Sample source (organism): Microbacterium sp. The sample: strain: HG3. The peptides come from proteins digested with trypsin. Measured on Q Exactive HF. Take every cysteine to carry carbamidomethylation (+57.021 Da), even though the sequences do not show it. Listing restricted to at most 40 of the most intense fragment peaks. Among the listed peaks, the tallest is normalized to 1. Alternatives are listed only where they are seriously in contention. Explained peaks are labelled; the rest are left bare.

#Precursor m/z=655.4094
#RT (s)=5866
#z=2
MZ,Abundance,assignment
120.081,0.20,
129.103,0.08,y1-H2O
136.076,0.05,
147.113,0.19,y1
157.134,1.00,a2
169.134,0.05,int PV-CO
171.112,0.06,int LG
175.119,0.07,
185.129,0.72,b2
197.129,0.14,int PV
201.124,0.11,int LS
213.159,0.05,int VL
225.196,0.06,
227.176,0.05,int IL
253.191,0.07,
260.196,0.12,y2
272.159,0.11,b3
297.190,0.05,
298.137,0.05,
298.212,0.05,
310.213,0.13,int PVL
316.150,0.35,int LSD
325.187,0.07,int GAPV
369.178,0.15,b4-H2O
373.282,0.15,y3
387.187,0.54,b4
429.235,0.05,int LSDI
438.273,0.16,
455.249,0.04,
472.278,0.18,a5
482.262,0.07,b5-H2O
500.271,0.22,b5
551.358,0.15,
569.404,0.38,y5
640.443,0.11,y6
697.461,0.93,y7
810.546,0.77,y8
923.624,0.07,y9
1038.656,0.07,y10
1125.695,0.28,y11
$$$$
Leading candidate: ALSDILGAPVLLK
Confidence: 99%
Modified residues: none
Calculated monoisotopic mass: 1308.8017 Da
Intensity explained: 88%
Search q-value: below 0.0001